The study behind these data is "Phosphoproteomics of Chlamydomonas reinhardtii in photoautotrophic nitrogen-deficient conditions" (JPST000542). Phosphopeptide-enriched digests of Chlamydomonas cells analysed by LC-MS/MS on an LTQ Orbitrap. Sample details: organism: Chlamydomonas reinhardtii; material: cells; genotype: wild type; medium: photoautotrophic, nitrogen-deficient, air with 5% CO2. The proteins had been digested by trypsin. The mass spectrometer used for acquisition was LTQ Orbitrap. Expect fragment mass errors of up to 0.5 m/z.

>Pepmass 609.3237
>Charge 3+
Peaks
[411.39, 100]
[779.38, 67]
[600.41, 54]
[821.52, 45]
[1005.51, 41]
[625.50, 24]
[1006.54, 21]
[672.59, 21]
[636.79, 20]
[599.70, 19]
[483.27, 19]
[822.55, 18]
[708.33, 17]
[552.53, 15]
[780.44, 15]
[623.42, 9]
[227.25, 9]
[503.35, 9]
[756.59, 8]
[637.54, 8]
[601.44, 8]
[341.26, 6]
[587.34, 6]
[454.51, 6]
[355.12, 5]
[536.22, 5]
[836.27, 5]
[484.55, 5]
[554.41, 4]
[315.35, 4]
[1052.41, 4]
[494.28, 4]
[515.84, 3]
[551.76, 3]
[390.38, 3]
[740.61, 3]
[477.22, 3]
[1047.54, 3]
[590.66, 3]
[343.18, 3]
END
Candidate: RVST[+79.9663]ALAPEPVAAPAPAK (confidence 75%); alternatively RVS[+79.9663]TALAPEPVAAPAPAK (confidence 25%)
The peaks do not settle the modification site.
Observed mass: 1824.949 Da
Peak labels, taking the likeliest candidate: y5 (483.27) | y6 (554.41) | y7 (625.50) | y9 (821.52) | y9++ (411.39) | y11 (1047.54) | b3 (343.18) | b6 (708.33) | b7 (779.38) | b9 (1005.51) | b9++ (503.35) | b10++ (551.76) | b12++ (636.79) | b13++ (672.59) | b15++ (756.59) | b7-H3PO4++ (341.26) | b9-H3PO4++ (454.51) | b9-H2O++ (494.28) | b11-H3PO4++ (552.53) | b13-H3PO4++ (623.42) | b7 isotope (780.44) | y9 isotope (822.55) | b9 isotope (1006.54)